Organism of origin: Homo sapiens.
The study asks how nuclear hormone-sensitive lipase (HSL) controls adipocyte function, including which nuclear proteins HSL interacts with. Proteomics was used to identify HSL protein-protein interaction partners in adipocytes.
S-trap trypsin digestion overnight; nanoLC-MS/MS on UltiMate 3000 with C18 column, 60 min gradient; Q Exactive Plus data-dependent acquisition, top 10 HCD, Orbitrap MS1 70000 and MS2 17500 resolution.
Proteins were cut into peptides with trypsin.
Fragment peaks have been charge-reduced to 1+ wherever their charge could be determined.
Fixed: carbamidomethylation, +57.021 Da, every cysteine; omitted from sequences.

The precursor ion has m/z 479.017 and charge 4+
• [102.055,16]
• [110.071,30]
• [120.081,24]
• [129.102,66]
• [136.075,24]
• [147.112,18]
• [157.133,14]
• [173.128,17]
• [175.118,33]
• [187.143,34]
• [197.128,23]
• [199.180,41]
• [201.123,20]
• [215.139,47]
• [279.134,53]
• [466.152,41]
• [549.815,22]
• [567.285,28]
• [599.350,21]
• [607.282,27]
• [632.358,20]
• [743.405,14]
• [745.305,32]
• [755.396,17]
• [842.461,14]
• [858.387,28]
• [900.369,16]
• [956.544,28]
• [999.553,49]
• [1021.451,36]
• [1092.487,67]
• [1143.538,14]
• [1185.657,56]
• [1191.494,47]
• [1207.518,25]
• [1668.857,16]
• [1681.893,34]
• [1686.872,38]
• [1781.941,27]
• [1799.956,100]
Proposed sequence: LLRSEESVSRLPEEIR, high
Mods: none
Chemical formula: C81H141N25O28
Share of listed intensity explained: 33%
Backbone bonds with an ion: 7 of 15
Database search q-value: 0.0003
From protein: Cytoskeleton-associated protein 4 (CKAP4, Q07065)
Location: 356-371
Protein's organism: Homo sapiens
Stretches of unproven order: R3-E5, S9-I15
Peak identities:
imm. E: 102.055
y1+: 175.118
a2+: 199.180
y9++: 549.815
b5+: 599.350
y8+: 999.553
y10+: 1185.657
y14-H2O+: 1668.857
y14+: 1686.872
y15-H2O+: 1781.941
y15+: 1799.956